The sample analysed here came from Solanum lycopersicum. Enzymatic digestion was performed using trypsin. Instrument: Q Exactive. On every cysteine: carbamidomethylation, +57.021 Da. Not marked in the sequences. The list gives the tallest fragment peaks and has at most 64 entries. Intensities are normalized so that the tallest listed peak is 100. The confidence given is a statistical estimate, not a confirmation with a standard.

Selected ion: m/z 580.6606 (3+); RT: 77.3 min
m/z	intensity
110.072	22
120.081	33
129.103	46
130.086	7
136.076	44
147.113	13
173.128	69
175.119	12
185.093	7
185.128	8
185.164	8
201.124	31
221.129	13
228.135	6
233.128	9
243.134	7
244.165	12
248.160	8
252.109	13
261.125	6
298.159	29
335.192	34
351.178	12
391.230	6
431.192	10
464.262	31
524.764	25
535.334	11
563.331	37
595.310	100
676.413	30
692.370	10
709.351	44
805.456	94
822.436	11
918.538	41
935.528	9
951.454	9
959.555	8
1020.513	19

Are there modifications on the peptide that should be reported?
No modification to report.

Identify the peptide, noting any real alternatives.
IVNHVLEILNPYSTK 99%

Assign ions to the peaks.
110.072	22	H immonium
120.081	33	?
129.103	46	y1-H2O
130.086	7	y1-NH3
136.076	44	Y immonium
147.113	13	y1
173.128	69	?
175.119	12	?
185.093	7	?
185.128	8	?
185.164	8	a2
201.124	31	?
221.129	13	?
228.135	6	int LN
233.128	9	int PY-CO
243.134	7	int LE
244.165	12	?
248.160	8	y2
252.109	13	int NH
261.125	6	int PY
298.159	29	y5++
335.192	34	y3
351.178	12	int VNH
391.230	6	?
431.192	10	?
464.262	31	b4
524.764	25	?
535.334	11	a5
563.331	37	b5
595.310	100	y5
676.413	30	b6
692.370	10	?
709.351	44	y6
805.456	94	b7
822.436	11	y7
918.538	41	b8
935.528	9	y8
951.454	9	?
959.555	8	?
1020.513	19	?